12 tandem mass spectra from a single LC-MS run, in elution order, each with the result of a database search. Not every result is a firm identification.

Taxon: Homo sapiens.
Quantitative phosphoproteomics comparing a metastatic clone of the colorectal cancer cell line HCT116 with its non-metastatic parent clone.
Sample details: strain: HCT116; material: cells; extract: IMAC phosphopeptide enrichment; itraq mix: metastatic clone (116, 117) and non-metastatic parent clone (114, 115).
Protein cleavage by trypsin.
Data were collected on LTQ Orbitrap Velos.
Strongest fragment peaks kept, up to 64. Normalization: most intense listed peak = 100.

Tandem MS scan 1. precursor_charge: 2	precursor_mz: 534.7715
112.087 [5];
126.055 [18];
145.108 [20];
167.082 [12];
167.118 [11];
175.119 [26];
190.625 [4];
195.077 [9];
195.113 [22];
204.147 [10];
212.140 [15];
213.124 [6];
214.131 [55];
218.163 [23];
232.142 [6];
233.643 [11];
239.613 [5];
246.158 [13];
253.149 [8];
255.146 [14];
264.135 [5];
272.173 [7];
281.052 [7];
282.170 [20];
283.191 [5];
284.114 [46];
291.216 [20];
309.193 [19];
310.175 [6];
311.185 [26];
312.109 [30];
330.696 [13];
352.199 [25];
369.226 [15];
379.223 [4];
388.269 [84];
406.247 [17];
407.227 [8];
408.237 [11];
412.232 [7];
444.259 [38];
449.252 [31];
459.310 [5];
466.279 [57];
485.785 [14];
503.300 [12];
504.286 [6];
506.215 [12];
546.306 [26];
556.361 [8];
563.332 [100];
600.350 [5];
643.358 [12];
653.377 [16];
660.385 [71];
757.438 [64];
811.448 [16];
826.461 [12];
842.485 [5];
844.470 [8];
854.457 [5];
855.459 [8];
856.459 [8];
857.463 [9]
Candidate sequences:
* [iTRAQ4plex]-S[Phospho]PPPPPPR (prob. 99%)
PTMs: an iTRAQ 4-plex tag on the N-terminus and phosphorylation on S1; Matched intensity: 57%; Observed mass: 1067.528 Da
Peak labels:
  112.087 imm. R-17
  145.108 intact tag
  167.118 int PP-28
  175.119 y1
  195.113 int PP
  233.643 y4^2
  255.146 y2-17
  272.173 y2
  282.170 y5^2
  284.114 a1
  311.185 b2-98
  312.109 b1
  330.696 y6^2
  352.199 y3-17
  369.226 y3
  379.223 y7^2
  408.237 b3-98
  449.252 y4-17
  466.279 y4
  485.785 precursor-98^2
  506.215 b3
  546.306 y5-17
  563.332 y5
  643.358 y6-17
  660.385 y6
  757.438 y7

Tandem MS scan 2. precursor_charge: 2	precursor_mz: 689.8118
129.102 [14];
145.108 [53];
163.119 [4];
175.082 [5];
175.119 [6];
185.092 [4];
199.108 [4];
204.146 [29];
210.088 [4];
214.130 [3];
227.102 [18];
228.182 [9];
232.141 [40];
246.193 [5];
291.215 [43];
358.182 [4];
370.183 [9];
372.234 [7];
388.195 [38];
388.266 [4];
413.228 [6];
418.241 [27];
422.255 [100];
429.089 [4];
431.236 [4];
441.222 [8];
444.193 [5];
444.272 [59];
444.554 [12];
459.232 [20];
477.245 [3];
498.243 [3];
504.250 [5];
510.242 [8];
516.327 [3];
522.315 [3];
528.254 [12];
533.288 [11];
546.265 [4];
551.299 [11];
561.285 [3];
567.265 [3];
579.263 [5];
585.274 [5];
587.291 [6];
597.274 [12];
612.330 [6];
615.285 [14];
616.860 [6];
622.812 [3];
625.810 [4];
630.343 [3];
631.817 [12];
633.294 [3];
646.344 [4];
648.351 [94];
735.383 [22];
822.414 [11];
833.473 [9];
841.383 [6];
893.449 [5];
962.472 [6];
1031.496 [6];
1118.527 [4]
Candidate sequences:
* [iTRAQ4plex]-SSS[Phospho]ASSPEMK[iTRAQ4plex] (prob. 90%)
* [iTRAQ4plex]-SS[Phospho]SASSPEMK[iTRAQ4plex] (prob. 5%)
Same sequence; the site is what is uncertain.
PTMs: an iTRAQ 4-plex tag on the N-terminus, phosphorylation on S3 and an iTRAQ 4-plex tag on K10; Matched intensity: 60%; Observed mass: 1377.609 Da
Peak labels under the best match:
  145.108 intact tag
  185.092 int SP
  199.108 int PE-28
  204.146 a1
  227.102 int PE
  232.141 b1
  291.215 y1
  388.195 b3-98
  422.255 y2
  459.232 b4-98
  533.288 y3-18
  546.265 b5-98
  551.299 y3
  630.343 y4-18
  633.294 b6-98
  648.351 y4
  735.383 y5
  822.414 y6
  893.449 y7
  962.472 y8-98

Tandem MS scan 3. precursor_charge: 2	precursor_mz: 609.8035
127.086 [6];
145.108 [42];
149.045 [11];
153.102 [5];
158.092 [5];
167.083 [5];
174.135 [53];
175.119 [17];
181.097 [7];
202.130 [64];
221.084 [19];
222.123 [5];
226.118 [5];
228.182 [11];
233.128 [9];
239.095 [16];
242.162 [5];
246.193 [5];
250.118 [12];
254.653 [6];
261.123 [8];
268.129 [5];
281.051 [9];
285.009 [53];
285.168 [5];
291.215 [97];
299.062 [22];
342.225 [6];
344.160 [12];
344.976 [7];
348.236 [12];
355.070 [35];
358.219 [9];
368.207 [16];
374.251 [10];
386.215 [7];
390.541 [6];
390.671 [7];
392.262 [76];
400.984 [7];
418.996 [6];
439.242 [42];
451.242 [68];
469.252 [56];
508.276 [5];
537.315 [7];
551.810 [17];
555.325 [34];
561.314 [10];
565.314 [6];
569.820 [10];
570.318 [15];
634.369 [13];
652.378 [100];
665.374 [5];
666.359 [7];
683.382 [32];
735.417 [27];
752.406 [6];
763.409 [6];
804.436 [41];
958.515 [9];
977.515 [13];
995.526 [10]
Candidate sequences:
* [iTRAQ4plex]-GPST[Phospho]PYTK[iTRAQ4plex] (prob. 95%)
PTMs: an iTRAQ 4-plex tag on the N-terminus, phosphorylation on T4 and an iTRAQ 4-plex tag on K8; Matched intensity: 50%; Observed mass: 1217.592 Da
Peak labels:
  145.108 intact tag
  174.135 a1
  202.130 b1
  233.128 int PY-28
  261.123 int PY
  291.215 y1
  358.219 a3
  368.207 b3-18
  374.251 y2-18
  386.215 b3
  392.262 y2
  469.252 b4-98
  537.315 y3-18
  555.325 y3
  634.369 y4-18
  652.378 y4
  735.417 y5-98

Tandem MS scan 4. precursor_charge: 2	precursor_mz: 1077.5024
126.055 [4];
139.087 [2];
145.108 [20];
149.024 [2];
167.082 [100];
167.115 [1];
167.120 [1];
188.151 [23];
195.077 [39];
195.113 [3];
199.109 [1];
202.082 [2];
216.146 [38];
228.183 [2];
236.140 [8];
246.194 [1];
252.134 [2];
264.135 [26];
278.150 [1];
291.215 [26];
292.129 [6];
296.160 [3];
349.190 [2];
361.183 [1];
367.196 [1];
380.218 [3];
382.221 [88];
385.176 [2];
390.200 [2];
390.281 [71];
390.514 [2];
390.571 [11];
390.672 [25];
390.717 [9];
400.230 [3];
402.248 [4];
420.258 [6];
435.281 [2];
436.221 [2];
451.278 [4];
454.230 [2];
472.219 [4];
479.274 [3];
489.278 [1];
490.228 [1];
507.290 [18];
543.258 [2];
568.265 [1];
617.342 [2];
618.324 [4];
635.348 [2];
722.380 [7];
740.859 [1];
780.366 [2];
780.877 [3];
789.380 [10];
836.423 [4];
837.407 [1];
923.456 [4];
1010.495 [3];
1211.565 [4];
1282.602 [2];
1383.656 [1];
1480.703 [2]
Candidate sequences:
* [iTRAQ4plex]-APS[Phospho]PPPTASNSSNSQSEK[iTRAQ4plex] (prob. 99%)
PTMs: an iTRAQ 4-plex tag on the N-terminus, phosphorylation on S3 and an iTRAQ 4-plex tag on K18; Matched intensity: 46%; Observed mass: 2152.990 Da
Peak labels:
  145.108 intact tag
  167.120 int PP-28
  188.151 a1
  195.113 int PP
  199.109 int PT
  202.082 int SN
  216.146 b1
  278.150 int PPT-18
  291.215 y1
  296.160 int PPT
  367.196 int PPTA
  382.221 b3-98
  402.248 y2-18
  420.258 y2
  454.230 int PPTAS
  479.274 b4-98
  489.278 y3-18
  507.290 y3
  617.342 y4-18
  618.324 y4-17
  635.348 y4
  722.380 y5
  740.859 y13^2
  789.380 y14^2
  836.423 y6
  923.456 y7
  1010.495 y8
  1211.565 y10
  1282.602 y11
  1383.656 y12
  1480.703 y13

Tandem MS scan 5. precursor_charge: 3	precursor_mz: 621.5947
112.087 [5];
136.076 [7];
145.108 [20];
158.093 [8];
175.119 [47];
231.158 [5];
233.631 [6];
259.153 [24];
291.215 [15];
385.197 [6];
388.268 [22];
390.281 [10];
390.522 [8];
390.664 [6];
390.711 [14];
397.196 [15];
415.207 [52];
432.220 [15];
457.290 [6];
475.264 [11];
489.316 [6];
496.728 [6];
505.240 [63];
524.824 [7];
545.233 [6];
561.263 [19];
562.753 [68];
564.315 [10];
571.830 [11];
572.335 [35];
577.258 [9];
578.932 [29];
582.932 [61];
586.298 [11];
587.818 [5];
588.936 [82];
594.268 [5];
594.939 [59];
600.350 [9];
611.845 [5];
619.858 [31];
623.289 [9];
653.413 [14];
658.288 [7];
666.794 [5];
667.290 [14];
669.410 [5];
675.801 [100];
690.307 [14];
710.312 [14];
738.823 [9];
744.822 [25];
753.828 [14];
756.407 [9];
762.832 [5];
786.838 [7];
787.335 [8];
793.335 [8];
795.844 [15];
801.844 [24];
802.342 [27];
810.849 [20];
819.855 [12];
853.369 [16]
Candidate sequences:
* [iTRAQ4plex]-NSS[Phospho]PEDRYEEQER (prob. 98%)
PTMs: an iTRAQ 4-plex tag on the N-terminus and phosphorylation on S3; Matched intensity: 50%; Observed mass: 1861.762 Da
Peak labels:
  112.087 imm. R-17
  136.076 imm. Y
  145.108 intact tag
  158.093 y1-17
  175.119 y1
  231.158 a1
  259.153 b1
  415.207 b3-98
  432.220 y3
  496.728 y7-17^2
  505.240 y7^2
  561.263 y4
  562.753 y8^2
  588.936 precursor-98^3
  666.794 y10-18^2
  667.290 b10-98^2
  675.801 y10^2
  690.307 y5
  710.312 y11-98^2
  753.828 y12-98^2
  795.844 b12-98^2
  853.369 y6

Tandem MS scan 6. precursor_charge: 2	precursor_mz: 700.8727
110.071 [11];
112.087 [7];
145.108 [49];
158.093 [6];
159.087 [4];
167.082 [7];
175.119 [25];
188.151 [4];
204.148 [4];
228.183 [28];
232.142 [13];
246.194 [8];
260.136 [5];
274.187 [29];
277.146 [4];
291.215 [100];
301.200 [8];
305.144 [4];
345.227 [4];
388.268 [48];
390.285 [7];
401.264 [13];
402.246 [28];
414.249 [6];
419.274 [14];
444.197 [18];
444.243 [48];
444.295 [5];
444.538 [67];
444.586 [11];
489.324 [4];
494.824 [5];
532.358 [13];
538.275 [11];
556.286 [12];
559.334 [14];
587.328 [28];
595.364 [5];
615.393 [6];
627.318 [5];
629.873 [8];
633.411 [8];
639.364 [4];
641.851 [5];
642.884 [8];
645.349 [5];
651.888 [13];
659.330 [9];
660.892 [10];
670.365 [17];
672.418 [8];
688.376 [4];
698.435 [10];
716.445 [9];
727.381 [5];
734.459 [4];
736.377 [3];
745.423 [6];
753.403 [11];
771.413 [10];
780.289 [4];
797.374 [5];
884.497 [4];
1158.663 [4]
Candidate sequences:
* [Acetyl]-ASNK[iTRAQ4plex]TT[Phospho]LQK[iTRAQ4plex] (prob. 75%)
* [Acetyl]-ASNK[iTRAQ4plex]T[Phospho]TLQK[iTRAQ4plex] (prob. 25%)
Same sequence; the site is what is uncertain.
Observed mass: 1399.731 Da
Peak labels under the best match:
  145.108 intact tag
  274.187 y1-17
  291.215 y1
  401.264 y2-18
  402.246 y2-17
  419.274 y2
  494.824 y6-98^2
  532.358 y3
  559.334 a4
  587.328 b4
  595.364 y8-98^2
  615.393 y4-98
  651.888 precursor-98^2
  670.365 b5-18
  688.376 b5
  716.445 y5-98
  771.413 b6-98
  884.497 b7-98

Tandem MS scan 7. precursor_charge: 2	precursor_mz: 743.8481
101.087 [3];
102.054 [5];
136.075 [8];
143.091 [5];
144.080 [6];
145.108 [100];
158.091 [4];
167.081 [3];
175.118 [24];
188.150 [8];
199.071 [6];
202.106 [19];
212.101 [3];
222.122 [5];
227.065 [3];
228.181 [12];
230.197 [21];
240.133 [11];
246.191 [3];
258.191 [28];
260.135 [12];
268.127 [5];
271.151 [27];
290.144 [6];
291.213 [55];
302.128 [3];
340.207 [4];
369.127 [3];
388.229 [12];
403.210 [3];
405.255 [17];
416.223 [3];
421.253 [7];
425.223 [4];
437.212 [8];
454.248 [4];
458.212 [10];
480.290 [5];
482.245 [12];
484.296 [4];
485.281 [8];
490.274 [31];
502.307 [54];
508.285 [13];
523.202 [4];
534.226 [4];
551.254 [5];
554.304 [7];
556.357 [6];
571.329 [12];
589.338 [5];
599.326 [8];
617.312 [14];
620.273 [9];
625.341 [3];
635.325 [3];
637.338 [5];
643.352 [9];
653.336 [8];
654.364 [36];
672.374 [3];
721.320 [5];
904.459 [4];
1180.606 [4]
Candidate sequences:
* [iTRAQ4plex]-IYS[Phospho]YM[Oxidation]SPNK[iTRAQ4plex] (prob. 55%)
* [iTRAQ4plex]-IYSYM[Oxidation]S[Phospho]PNK[iTRAQ4plex] (prob. 40%)
Same sequence; the site is what is uncertain.
Observed mass: 1485.682 Da
Peak labels under the best match:
  136.075 imm. Y
  145.108 intact tag
  230.197 a1
  258.191 b1
  291.213 y1
  388.229 y2-17
  405.255 y2
  421.253 b2
  484.296 y3-18
  485.281 y3-17
  490.274 b3-98
  502.307 y3
  571.329 y4-18
  589.338 y4
  653.336 b4-98
  672.374 y5-64

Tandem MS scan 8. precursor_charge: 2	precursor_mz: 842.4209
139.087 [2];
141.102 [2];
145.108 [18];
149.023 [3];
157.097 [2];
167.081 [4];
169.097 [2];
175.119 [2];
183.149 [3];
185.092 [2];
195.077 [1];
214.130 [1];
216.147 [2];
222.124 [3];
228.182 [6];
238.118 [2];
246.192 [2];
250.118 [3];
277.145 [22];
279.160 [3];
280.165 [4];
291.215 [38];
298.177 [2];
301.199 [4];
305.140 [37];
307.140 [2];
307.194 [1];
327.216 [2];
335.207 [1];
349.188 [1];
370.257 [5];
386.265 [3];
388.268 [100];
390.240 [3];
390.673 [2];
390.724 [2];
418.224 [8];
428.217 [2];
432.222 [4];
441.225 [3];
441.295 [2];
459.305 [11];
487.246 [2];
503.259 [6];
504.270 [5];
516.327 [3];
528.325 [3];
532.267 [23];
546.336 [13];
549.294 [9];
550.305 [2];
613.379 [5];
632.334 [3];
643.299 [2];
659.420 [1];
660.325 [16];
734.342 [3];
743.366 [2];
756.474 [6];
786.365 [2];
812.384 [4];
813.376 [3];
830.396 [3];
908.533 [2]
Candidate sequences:
* [iTRAQ4plex]-C[Carbamidomethyl]LNQTS[Phospho]PISAPK[iTRAQ4plex] (prob. 75%)
* [iTRAQ4plex]-C[Carbamidomethyl]LNQT[Phospho]SPISAPK[iTRAQ4plex] (prob. 25%)
Same sequence; the site is what is uncertain.
Observed mass: 1682.827 Da
Peak labels under the best match:
  141.102 int AP-28
  145.108 intact tag
  169.097 int AP
  277.145 a1
  280.165 int PIS-18
  291.215 y1
  298.177 int PIS
  305.140 b1
  370.257 y2-18
  388.268 y2
  418.224 b2
  441.295 y3-18
  459.305 y3
  504.270 a3
  528.325 y4-18
  532.267 b3
  546.336 y4
  632.334 a4
  643.299 b4-17
  659.420 y5
  660.325 b4
  743.366 b5-18
  756.474 y6
  830.396 b6-98

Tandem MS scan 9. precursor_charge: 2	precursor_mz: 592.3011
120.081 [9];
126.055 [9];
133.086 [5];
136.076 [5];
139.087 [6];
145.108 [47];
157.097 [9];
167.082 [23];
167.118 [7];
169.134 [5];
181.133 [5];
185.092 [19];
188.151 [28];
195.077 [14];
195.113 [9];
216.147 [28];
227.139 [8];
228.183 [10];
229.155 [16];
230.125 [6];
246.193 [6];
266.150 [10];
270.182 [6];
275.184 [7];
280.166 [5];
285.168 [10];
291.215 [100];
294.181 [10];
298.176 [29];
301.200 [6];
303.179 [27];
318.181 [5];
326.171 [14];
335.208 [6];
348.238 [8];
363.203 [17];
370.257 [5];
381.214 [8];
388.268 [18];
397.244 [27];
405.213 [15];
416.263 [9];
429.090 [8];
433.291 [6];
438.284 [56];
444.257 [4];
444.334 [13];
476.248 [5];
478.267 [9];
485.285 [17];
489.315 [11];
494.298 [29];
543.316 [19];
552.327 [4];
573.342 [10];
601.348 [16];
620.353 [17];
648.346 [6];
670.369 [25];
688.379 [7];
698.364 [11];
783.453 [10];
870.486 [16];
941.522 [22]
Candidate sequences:
* [iTRAQ4plex]-ASIS[Phospho]YFK[iTRAQ4plex] (prob. 95%)
PTMs: an iTRAQ 4-plex tag on the N-terminus, phosphorylation on S4 and an iTRAQ 4-plex tag on K7; Matched intensity: 48%; Observed mass: 1182.588 Da
Peak labels:
  120.081 imm. F
  136.076 imm. Y
  145.108 intact tag
  188.151 a1
  216.147 b1
  275.184 a2
  285.168 b2-18
  291.215 y1
  303.179 b2
  388.268 a3
  416.263 b3
  438.284 y2
  485.285 b4-98
  543.316 precursor-98^2
  601.348 y3
  648.346 b5-98
  670.369 y4-98
  783.453 y5-98
  870.486 y6-98

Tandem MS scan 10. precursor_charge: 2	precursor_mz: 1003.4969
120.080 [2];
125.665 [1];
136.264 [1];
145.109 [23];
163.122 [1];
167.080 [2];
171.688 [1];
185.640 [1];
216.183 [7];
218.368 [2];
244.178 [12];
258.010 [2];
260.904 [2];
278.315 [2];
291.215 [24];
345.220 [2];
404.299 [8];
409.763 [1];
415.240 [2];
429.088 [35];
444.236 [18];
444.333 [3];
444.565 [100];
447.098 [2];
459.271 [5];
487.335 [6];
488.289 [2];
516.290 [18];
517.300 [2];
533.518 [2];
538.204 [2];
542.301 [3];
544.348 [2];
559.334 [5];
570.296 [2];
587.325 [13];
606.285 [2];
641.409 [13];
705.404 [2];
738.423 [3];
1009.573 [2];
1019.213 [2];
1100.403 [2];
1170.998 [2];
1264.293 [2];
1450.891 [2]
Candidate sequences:
* [iTRAQ4plex]-VTNGAFTGEIS[Phospho]PGM[Oxidation]IK[iTRAQ4plex] (prob. 75%)
* [iTRAQ4plex]-VTNGAFT[Phospho]GEISPGM[Oxidation]IK[iTRAQ4plex] (prob. 25%)
Same sequence; the site is what is uncertain.
Observed mass: 2004.979 Da
Peak labels under the best match:
  120.080 imm. F
  145.109 intact tag
  216.183 a1
  244.178 b1
  291.215 y1
  345.220 b2
  404.299 y2
  459.271 b3
  487.335 y3-64
  516.290 b4
  559.334 a5
  570.296 b5-17
  587.325 b5
  641.409 y5-64
  705.404 y5

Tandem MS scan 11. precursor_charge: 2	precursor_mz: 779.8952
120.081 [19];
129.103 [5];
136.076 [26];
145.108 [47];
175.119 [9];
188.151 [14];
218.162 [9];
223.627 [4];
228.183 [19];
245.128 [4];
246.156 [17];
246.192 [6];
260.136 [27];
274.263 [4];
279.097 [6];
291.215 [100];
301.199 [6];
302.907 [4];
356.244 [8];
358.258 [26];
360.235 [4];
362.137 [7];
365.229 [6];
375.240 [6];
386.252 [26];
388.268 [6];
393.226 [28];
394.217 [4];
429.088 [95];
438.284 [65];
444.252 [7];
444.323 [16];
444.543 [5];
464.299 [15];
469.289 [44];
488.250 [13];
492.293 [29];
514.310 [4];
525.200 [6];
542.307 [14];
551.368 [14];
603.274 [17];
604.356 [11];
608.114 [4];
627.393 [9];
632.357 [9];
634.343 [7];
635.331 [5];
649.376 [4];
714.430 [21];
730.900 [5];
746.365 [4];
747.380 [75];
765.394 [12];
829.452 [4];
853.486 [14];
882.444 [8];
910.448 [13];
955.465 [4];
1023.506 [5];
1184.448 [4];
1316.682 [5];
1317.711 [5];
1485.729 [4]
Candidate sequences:
* [Acetyl]-AK[iTRAQ4plex]T[Phospho]YDYLFK[iTRAQ4plex] (prob. 99%)
PTMs: acetylation on the N-terminus, an iTRAQ 4-plex tag on K2, phosphorylation on T3 and an iTRAQ 4-plex tag on K9; Matched intensity: 50%; Observed mass: 1557.776 Da
Peak labels:
  120.081 imm. F
  136.076 imm. Y
  145.108 intact tag
  279.097 int YD
  291.215 y1
  358.258 a2
  386.252 b2
  438.284 y2
  469.289 b3-98
  488.250 y6-17^2
  551.368 y3
  632.357 b4-98
  714.430 y4
  730.900 precursor-98^2
  747.380 b5-98
  829.452 y5
  910.448 b6-98

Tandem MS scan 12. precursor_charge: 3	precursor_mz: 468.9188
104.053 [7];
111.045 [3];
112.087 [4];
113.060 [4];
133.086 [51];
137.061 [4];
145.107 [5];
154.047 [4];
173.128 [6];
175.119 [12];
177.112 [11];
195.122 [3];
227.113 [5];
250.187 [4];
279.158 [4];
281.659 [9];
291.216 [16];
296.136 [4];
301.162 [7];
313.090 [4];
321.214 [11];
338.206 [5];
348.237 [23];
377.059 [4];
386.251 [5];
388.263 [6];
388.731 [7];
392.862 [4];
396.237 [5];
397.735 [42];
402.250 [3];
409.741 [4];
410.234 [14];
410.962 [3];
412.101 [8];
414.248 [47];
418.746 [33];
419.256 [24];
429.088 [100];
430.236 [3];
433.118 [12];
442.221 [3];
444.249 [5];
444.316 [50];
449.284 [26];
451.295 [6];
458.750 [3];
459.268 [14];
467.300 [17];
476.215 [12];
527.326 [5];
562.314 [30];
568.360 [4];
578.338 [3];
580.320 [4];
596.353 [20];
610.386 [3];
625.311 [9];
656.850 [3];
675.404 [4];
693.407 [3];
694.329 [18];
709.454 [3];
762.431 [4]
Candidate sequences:
* [iTRAQ4plex]-SS[Phospho]LLSLMTGK[iTRAQ4plex] (prob. 85%)
* [iTRAQ4plex]-S[Phospho]SLLSLMTGK[iTRAQ4plex] (prob. 15%)
Same sequence; the site is what is uncertain.
PTMs: an iTRAQ 4-plex tag on the N-terminus, phosphorylation on S2 and an iTRAQ 4-plex tag on K10; Matched intensity: 28%; Observed mass: 1403.735 Da
Peak labels under the best match:
  104.053 imm. M
  281.659 y4-18^2
  291.216 y1
  301.162 b2-98
  338.206 y5-18^2
  348.237 y2
  414.248 b3-98
  449.284 y3
  527.326 b4-98
  562.314 y4-18
  580.320 y4
  625.311 b4
  675.404 y5-18
  693.407 y5
  694.329 b5-18
  762.431 y6-18